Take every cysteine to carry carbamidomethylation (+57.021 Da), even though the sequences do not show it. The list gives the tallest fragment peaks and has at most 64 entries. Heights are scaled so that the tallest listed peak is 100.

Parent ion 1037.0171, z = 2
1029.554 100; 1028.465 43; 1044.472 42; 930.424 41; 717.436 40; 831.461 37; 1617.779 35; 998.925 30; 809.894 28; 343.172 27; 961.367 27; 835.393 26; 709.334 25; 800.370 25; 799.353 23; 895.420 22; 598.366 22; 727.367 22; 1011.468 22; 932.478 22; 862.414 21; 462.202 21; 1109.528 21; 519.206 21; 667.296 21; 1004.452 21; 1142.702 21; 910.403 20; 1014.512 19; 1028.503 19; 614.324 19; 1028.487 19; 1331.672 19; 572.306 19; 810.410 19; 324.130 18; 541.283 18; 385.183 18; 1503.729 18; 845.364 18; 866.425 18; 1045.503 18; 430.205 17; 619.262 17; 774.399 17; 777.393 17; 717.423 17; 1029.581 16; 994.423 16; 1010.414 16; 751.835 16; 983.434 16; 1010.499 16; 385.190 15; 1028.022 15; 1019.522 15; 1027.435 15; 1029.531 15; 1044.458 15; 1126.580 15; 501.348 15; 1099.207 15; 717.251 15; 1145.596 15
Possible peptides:
- GWVINSSGENPTDTNQILK (good)
Theoretical neutral mass: 2072.0174 Da; Explained intensity: 31%; Bond coverage: 7 of 18; From protein: Malate dehydrogenase (NEF87_004182, A0ABY6HWK7)
Ions assigned:
343.172  b3
501.348  y4
572.306  y10²⁺
598.366  y5-NH3
800.370  y15-H2O²⁺
831.461  y7
930.424  b9
1027.435  b10-NH3
1028.022  precursor-H2O²⁺
1028.503  precursor-NH3²⁺
1029.554  y9
1044.472  b10
1126.580  y10-NH3
1503.729  y14
1617.779  y15

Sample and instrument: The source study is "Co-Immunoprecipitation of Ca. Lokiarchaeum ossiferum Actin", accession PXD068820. The sample under study is from Candidatus Lokiarchaeum ossiferum. Sample details: material: formaldehyde-crosslinked cell lysate; treatment: anti-Lokiactin antibody pull-down; extract: immunoprecipitation, on-bead digest. The enzyme used for digestion was trypsin. Instrument used: timsTOF HT.